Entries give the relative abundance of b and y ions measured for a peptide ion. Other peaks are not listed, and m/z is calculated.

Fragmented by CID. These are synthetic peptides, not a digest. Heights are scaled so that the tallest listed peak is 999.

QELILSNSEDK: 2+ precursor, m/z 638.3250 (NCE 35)
258.108: 64 <b(2)>
371.193: 129 <b(3)>
478.214: 64 <y(4)>
484.277: 64 <b(4)>
592.257: 129 <y(5)>
597.361: 32 <b(5)>
679.289: 677 <y(6)>
792.373: 999 <y(7)>
905.457: 226 <y(8)>
1018.542: 161 <y(9)>

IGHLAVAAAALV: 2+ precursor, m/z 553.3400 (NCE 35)
231.170: 90 <y(2)>
302.207: 20 <y(3)>
373.245: 20 <y(4)>
402.740: 80 <b(9)++>
421.256: 20 <b(4)>
438.259: 490 <b(10)++>
444.282: 30 <y(5)>
468.287: 10 <y(10)++>
492.293: 20 <b(5)>
494.801: 999 <b(11)++>
496.798: 30 <y(11)++>
515.319: 90 <y(6)>
591.361: 70 <b(6)>
662.398: 40 <b(7)>
733.436: 60 <b(8)>
804.473: 100 <b(9)>
875.510: 519 <b(10)>
988.594: 60 <b(11)>

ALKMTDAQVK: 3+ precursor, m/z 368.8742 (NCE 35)
147.113: 20 <y(1)>
157.115: 250 <b(3)++>
185.128: 160 <b(2)>
223.142: 40 <y(4)++>
246.181: 40 <y(2)>
273.159: 30 <b(5)++>
280.656: 30 <y(5)++>
313.223: 10 <b(3)>
330.673: 120 <b(6)++>
331.179: 60 <y(6)++>
374.240: 20 <y(3)>
396.700: 10 <y(7)++>
430.221: 20 <b(8)++>
444.264: 30 <b(4)>
445.277: 190 <y(4)>
460.747: 999 <y(8)++>
517.289: 230 <y(9)++>
545.312: 20 <b(5)>
560.304: 110 <y(5)>
660.339: 30 <b(6)>
661.352: 40 <y(6)>
792.392: 20 <y(7)>

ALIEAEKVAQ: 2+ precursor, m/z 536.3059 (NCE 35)
185.128: 130 <b(2)>
218.114: 190 <y(2)>
298.213: 200 <b(3)>
317.182: 40 <y(3)>
427.255: 220 <b(4)>
444.245: 999 <y(8)++>
445.277: 160 <y(4)>
463.271: 70 <b(9)++>
498.292: 200 <b(5)>
500.787: 50 <y(9)++>
574.320: 330 <y(5)>
627.335: 140 <b(6)>
645.357: 500 <y(6)>
755.430: 90 <b(7)>
774.399: 609 <y(7)>
854.498: 410 <b(8)>
887.483: 250 <y(8)>
925.535: 599 <b(9)>

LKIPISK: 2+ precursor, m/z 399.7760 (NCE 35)
226.665: 30 <b(4)++>
242.186: 30 <b(2)>
343.234: 290 <y(6)++>
347.229: 20 <y(3)>
355.270: 430 <b(3)>
444.282: 999 <y(4)>
452.323: 10 <b(4)>
557.366: 500 <y(5)>
565.407: 40 <b(5)>
652.439: 40 <b(6)>
685.461: 120 <y(6)>

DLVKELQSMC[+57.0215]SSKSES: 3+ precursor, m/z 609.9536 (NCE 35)
229.118: 50 <b(2)>
235.092: 20 <y(2)>
322.124: 10 <y(3)>
328.187: 20 <b(3)>
392.661: 50 <y(7)++>
413.737: 80 <b(7)++>
450.219: 30 <y(4)>
456.282: 10 <b(4)>
457.253: 40 <b(8)++>
458.181: 40 <y(8)++>
501.697: 70 <y(9)++>
522.773: 60 <b(9)++>
537.251: 100 <y(5)>
565.726: 170 <y(10)++>
585.324: 90 <b(5)>
602.789: 20 <b(10)++>
622.268: 10 <y(11)++>
624.284: 70 <y(6)>
646.305: 30 <b(11)++>
686.790: 30 <y(12)++>
689.821: 20 <b(12)++>
698.408: 70 <b(6)>
750.837: 60 <y(13)++>
753.868: 110 <b(13)++>
784.314: 160 <y(7)>
797.384: 110 <b(14)++>
800.371: 110 <y(14)++>
826.467: 70 <b(7)>
856.913: 10 <y(15)++>
861.906: 999 <b(15)++>
913.499: 90 <b(8)>
915.355: 20 <y(8)>
1002.387: 20 <y(9)>
1044.539: 30 <b(9)>